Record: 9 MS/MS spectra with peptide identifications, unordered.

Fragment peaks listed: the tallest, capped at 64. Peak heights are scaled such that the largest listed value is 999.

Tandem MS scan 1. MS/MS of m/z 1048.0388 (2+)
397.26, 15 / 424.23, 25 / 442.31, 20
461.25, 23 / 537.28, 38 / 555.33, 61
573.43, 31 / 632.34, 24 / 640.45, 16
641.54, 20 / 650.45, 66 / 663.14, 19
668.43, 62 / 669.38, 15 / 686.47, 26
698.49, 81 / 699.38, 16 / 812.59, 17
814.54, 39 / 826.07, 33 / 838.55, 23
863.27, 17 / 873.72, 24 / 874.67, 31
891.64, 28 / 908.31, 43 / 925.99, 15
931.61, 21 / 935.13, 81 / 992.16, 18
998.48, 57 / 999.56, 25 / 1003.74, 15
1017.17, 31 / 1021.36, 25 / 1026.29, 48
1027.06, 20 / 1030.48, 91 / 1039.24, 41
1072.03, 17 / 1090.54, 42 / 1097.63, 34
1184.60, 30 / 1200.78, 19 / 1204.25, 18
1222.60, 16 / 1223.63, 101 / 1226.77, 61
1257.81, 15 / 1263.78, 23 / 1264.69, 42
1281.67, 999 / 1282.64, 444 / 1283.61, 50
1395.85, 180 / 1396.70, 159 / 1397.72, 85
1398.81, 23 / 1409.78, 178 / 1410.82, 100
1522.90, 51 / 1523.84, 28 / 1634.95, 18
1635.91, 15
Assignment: LLSGTTLKPSVC[+57.0215]TFEATNR
Probability correct: 99%
Peak identities: 1281.67: y11 | 1282.64: y11 13C | 1409.78: y12 | 1410.82: y12 13C | 935.13: y17++ | 668.43: b7-H2O | 555.33: b6-H2O | 998.48: y8 | 1522.90: y13 | 1264.69: y11-NH3 | 1039.24: precursor-H2O++ | 814.54: b8 | 573.43: b6 | 1184.60: y10 | 1523.84: y13 13C | 891.64: y16++ | 686.47: b7 | 999.56: y8 13C | 632.34: y11-H2O++ | 1263.78: y11-H2O | 461.25: y4 | 838.55: y7 | 1634.95: b15 | 669.38: b7-H2O 13C | 1257.81: b12 | 1635.91: b15 13C

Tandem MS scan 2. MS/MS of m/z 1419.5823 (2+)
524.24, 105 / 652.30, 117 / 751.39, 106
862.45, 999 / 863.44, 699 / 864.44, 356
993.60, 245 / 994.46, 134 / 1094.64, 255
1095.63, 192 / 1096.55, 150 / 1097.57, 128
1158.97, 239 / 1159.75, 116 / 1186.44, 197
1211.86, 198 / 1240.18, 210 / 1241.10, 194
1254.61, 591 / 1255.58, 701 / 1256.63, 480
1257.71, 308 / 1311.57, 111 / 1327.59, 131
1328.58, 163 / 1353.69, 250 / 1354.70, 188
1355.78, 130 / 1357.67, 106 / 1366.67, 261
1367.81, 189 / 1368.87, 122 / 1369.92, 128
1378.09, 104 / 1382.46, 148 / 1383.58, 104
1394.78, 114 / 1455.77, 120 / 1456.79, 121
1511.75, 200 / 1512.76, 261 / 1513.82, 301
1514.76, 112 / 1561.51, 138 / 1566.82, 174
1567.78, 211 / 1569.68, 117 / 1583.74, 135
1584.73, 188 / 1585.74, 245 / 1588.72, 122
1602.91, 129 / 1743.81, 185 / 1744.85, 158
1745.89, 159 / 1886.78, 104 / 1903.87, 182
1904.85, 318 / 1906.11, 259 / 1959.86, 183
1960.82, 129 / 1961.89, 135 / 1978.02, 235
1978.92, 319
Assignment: C[+57.0215]SLYQVGQC[+57.0215]C[+57.0215]AGTVC[+57.0215]TMPLEC[+57.0215]TSR
Probability correct: 90%
Peak identities: 862.45: y7 | 863.44: y7 13C | 1254.61: y10 | 1366.67: b12-H2O | 1094.64: y9 | 1353.69: y11 | 993.60: y8 | 1567.78: b14-NH3 | 1511.75: y13 | 1095.63: y9 13C | 1367.81: b12-H2O 13C | 1354.70: y11 13C | 1584.73: b14 | 1959.86: b17-NH3 | 1566.82: b14-H2O | 1096.55: b9 | 994.46: y8 13C | 1327.59: b11 | 1960.82: b17-NH3 13C | 1097.57: b9 13C | 652.30: y5 or b5 | 751.39: b6 | 524.24: b4

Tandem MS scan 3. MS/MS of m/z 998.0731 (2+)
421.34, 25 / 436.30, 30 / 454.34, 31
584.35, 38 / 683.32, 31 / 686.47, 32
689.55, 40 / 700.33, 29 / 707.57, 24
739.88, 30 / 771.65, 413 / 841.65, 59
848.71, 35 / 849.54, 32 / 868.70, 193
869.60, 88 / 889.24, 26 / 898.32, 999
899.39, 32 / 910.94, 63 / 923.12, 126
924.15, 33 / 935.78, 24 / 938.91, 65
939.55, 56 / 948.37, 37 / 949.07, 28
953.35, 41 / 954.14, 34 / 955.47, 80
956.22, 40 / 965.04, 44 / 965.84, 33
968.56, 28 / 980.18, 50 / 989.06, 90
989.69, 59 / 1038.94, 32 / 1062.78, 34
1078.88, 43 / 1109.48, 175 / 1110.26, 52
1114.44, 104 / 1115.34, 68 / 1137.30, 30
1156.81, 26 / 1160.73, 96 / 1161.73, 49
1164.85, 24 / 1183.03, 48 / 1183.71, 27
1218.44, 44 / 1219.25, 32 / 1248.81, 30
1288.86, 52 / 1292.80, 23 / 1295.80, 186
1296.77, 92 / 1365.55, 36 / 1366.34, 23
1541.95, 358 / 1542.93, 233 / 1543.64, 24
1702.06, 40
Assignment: VTPGVPGVKPVVIELTDFK
Probability correct: 90%
Peak identities: 898.32: y17++ | 771.65: y14++ | 1541.95: y14 | 1542.93: y14 13C | 1160.73: y10 | 989.06: precursor-H2O++ | 1288.86: y11 | 1161.73: y10 13C | 689.55: b8-H2O | 1702.06: b17 | 454.34: b5 | 436.30: b5-H2O | 707.57: b8

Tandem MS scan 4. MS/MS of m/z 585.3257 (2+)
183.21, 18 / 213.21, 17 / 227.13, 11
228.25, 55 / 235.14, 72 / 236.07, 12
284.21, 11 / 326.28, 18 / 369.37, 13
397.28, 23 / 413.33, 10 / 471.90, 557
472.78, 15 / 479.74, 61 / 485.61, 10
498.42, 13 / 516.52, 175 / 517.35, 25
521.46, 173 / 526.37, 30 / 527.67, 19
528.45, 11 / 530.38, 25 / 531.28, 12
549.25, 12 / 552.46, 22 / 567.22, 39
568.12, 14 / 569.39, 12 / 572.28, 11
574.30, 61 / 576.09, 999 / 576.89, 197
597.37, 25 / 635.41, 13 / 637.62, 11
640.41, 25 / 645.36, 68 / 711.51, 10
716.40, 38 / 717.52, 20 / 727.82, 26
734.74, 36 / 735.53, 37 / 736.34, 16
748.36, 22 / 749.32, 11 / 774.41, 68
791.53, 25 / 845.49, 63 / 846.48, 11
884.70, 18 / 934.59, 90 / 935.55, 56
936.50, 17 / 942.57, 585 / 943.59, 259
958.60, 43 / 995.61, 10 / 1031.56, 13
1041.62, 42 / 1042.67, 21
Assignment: KVPEADILER
Probability correct: 99%
Peak identities: 576.09: precursor-H2O++ | 942.57: y8 | 471.90: y8++ | 943.59: y8 13C | 521.46: y9++ | 645.36: y5 | 845.49: y7 | 228.25: b2 | 1041.62: y9 | 716.40: y6 | 735.53: b7-H2O | 530.38: y4 | 640.41: b6 | 1042.67: y9 13C | 717.52: y6 13C | 846.48: y7 13C | 995.61: b9

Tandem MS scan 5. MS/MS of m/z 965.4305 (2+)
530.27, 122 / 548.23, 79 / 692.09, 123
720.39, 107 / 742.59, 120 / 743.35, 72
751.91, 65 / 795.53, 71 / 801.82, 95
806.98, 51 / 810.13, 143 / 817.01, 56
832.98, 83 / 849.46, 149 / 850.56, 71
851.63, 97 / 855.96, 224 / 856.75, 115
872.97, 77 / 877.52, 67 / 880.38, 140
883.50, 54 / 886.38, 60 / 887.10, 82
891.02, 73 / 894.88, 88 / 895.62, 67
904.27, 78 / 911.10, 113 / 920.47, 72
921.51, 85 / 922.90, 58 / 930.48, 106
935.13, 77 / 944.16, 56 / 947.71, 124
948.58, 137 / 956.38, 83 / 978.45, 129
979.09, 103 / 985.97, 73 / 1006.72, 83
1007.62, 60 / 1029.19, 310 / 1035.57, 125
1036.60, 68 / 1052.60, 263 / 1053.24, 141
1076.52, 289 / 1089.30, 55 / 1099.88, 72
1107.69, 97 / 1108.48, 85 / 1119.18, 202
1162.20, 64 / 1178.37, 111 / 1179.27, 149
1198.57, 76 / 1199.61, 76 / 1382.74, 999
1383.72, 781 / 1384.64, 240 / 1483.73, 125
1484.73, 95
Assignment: LGEFTPSYDAESEVTER
Probability correct: 99%
Peak identities: 1382.74: y12 | 1383.72: y12 13C | 849.46: y7 | 880.38: y15++ | 1035.57: y9 | 1483.73: y13 | 692.09: y12++ | 530.27: b5-H2O | 742.59: y13++ | 720.39: y6 | 1484.73: y13 13C | 956.38: precursor-H2O++ | 548.23: b5 | 1198.57: y10 | 920.47: y8 | 850.56: y7 13C | 1036.60: y9 13C | 877.52: b8-H2O | 895.62: b8 | 806.98: y14-H2O++

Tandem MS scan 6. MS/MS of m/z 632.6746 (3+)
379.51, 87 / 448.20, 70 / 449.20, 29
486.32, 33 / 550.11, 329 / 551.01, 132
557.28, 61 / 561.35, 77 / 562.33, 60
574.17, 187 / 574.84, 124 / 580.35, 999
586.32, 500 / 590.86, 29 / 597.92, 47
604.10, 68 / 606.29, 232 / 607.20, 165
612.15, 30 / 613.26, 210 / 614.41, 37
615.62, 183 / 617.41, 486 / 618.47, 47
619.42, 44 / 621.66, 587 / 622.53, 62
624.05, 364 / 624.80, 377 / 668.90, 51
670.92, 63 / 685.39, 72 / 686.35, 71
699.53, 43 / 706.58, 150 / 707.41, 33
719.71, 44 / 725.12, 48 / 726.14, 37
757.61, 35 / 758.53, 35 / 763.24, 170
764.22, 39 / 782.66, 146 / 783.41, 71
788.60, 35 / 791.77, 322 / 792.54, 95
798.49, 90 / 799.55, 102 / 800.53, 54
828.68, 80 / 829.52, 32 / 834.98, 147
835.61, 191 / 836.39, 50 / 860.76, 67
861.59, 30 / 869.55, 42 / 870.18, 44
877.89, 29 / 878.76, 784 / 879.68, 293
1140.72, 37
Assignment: AGLPFAGALPEDPVLSSVR
Probability correct: 90%
Peak identities: 550.11: y10++ | 606.29: y11++ | 798.49: b9 | 379.51: y7++ | 561.35: y5 | 685.39: b8 | 448.20: y4 | 557.28: b6 | 757.61: y7 | 486.32: b5 | 449.20: y4 13C

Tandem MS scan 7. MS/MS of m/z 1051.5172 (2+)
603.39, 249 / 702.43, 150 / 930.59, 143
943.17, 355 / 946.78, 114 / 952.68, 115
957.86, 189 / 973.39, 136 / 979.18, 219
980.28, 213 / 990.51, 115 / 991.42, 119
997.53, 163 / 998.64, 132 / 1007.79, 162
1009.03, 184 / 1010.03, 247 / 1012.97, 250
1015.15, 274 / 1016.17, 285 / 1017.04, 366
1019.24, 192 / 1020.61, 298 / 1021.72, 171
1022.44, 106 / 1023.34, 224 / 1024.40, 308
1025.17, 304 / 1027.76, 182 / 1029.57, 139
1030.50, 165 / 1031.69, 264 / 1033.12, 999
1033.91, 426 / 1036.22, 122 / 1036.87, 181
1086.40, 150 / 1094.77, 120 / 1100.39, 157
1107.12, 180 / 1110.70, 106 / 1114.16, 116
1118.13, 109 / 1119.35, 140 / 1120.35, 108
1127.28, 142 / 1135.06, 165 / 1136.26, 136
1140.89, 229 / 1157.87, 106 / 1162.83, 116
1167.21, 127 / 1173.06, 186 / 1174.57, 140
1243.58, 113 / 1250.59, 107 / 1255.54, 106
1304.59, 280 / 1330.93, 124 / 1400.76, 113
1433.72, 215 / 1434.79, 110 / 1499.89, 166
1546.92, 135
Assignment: NIQSLLEC[+57.0215]VDDIVAEQQK
Probability correct: 90%
Peak identities: 1304.59: y11 | 603.39: y5 | 1433.72: y12 | 1499.89: b13 | 702.43: y6 | 930.59: y8 | 1546.92: y13 | 1400.76: b12 | 1434.79: y12 13C

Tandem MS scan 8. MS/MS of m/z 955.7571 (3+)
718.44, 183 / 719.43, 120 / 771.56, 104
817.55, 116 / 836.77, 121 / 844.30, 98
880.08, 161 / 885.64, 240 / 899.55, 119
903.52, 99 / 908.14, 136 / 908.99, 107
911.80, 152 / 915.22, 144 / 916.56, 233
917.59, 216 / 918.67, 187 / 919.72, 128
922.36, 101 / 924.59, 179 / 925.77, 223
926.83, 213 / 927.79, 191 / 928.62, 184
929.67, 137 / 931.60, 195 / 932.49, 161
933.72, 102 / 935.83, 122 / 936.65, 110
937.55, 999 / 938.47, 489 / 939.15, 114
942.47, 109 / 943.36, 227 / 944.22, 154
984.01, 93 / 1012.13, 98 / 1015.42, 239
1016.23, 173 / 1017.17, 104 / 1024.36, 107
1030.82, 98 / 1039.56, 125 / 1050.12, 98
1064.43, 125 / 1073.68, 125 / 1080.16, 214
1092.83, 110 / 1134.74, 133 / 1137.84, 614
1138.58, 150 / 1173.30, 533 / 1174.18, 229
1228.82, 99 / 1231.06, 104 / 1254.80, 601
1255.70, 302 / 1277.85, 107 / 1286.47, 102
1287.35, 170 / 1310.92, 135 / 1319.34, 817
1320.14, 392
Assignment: VEEYADEIFDLLDNGAHM[+15.9949]YFC[+57.0215]GLK
Probability correct: 90%
Peak identities: 1319.34: y22++ | 1137.84: y19++ | 1254.80: y21++ | 1173.30: y20++ | 885.64: y15++ | 1015.42: y17++ | 1080.16: y18++ | 771.56: y13++

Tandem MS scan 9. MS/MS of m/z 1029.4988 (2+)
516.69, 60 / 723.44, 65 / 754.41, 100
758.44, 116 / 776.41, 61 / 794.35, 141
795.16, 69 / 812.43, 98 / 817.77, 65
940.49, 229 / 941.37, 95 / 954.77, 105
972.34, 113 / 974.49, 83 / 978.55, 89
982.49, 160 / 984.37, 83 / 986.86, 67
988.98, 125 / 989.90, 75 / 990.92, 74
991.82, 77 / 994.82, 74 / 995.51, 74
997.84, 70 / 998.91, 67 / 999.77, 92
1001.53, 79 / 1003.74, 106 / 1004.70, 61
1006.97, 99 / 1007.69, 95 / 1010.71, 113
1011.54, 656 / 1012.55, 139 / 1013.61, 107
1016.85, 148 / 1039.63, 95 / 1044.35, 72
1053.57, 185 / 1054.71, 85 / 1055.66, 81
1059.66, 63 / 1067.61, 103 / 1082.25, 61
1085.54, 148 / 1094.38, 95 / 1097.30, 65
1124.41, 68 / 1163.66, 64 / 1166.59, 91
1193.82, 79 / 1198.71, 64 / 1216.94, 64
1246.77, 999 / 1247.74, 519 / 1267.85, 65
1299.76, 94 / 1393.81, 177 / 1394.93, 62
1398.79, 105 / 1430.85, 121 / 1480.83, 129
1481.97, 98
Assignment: TFEEASFPEYVLEEVLR
Probability correct: 90%
Peak identities: 1246.77: y10 | 1247.74: y10 13C | 1393.81: y11 | 794.35: b7-H2O | 1480.83: y12 | 758.44: y6 | 1481.97: y12 13C | 812.43: b7 | 795.16: b7-H2O 13C | 1394.93: y11 13C | 776.41: y13++

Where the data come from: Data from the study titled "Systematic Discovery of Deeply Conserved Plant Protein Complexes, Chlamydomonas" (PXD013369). The sample was obtained from Chlamydomonas reinhardtii. The proteins were cleaved with trypsin. Fragment tolerance: 0.5 m/z.